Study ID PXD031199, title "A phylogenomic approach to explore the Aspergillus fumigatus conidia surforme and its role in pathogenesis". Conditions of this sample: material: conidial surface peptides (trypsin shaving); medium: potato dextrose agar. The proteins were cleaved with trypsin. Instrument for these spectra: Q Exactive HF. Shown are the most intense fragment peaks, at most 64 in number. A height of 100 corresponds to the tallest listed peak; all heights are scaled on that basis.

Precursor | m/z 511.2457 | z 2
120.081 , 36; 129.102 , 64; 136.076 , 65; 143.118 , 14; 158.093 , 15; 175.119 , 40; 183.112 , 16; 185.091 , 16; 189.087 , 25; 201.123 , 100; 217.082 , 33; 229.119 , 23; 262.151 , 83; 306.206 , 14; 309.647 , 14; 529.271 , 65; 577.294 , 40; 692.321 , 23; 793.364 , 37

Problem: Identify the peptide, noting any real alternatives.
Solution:
- DLTDLSDSR, confident

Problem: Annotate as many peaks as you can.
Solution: 158.09 (y1-NH3) | 175.12 (y1) | 189.09 (int TD-CO) | 201.12 (a2) | 217.08 (int TD) | 229.12 (b2) | 262.15 (y2) | 577.29 (y5) | 692.32 (y6) | 793.36 (y7)

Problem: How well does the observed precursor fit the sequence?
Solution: Theoretical m/z = 511.2435, thus error = +4.4 ppm.